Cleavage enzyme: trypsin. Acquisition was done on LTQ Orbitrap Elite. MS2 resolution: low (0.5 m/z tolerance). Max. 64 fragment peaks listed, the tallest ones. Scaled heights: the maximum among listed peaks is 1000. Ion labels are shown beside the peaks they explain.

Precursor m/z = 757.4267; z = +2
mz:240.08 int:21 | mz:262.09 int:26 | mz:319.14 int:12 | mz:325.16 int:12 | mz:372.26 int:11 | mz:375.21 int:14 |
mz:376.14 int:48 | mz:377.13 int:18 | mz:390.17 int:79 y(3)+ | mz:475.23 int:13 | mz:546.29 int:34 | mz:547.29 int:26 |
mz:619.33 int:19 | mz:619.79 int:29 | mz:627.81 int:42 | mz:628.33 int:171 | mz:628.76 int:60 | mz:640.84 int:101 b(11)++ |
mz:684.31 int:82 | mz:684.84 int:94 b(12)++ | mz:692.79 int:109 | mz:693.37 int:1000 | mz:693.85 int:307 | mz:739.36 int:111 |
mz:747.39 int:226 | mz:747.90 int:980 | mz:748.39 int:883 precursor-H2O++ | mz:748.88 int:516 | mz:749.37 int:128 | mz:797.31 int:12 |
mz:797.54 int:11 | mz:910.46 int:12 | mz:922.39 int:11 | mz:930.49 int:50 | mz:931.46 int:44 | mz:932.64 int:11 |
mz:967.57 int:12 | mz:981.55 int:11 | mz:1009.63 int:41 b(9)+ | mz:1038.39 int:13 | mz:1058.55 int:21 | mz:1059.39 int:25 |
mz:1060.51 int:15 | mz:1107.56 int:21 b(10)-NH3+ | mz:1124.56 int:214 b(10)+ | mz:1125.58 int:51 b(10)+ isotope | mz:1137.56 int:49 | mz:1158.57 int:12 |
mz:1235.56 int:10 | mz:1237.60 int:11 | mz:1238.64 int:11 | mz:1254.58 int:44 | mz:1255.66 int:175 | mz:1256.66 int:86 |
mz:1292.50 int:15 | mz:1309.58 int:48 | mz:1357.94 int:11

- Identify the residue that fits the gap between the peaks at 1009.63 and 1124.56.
  Peak-to-peak difference 114.93; matches aspartate (D), residue mass 115.03.

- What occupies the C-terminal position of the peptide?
  K (lysine).

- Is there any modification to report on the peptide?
  No, there is none to report.

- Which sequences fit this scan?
  REAALQQLVDRSK
Est. probability: 99%

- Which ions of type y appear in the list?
  y3.

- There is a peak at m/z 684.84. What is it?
  The peak at m/z 684.84 is the ion b(12)++, which here means the first 12 residues (REAALQQLVDRS), charge 2+.

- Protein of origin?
  Large ribosomal subunit protein uL1 (rplA, A0A1E7YQK7), residues 7 to 19.